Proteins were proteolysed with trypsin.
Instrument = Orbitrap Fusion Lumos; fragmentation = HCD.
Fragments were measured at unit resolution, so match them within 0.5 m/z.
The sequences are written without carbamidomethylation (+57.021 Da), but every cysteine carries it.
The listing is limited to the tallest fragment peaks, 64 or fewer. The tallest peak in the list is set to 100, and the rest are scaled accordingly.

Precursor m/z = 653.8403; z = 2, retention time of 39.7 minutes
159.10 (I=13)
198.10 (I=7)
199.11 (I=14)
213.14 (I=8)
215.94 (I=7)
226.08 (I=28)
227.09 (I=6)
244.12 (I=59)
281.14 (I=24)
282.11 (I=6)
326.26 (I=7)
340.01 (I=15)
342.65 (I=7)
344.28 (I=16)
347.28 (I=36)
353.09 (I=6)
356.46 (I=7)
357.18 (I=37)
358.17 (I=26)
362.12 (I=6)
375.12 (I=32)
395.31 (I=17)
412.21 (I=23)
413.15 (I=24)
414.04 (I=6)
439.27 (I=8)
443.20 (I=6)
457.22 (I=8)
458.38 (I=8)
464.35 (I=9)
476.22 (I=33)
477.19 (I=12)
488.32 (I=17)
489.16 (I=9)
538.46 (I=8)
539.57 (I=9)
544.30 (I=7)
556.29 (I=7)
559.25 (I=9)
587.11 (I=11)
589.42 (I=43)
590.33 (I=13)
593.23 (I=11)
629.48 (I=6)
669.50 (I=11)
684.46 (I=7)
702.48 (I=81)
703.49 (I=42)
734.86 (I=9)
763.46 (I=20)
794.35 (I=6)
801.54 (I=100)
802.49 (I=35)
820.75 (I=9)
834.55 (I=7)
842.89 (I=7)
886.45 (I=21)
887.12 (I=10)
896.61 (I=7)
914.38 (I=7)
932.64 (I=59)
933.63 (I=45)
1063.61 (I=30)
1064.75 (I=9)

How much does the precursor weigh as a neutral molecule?
1305.666 Da; that is (m/z − 1.00728) times 2.

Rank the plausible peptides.
1. ENMMVLLETVK | 99%

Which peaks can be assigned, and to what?
801.54 y7, 702.48 y6, 932.64 y8, 244.12 b2, 933.63 y8 M+1, 589.42 y5, 703.49 y6 M+1, 357.18 b3-H2O, 347.28 y3, 802.49 y7 M+1, 476.22 y4, 375.12 b3, 1063.61 y9, 226.08 b2-H2O, 488.32 b4-H2O, 590.33 y5 M+1, 477.19 y4 M+1, 1064.75 y9 M+1, 684.46 y6-H2O

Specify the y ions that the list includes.
y3, y4, y5, y6, y7, y8 and y9.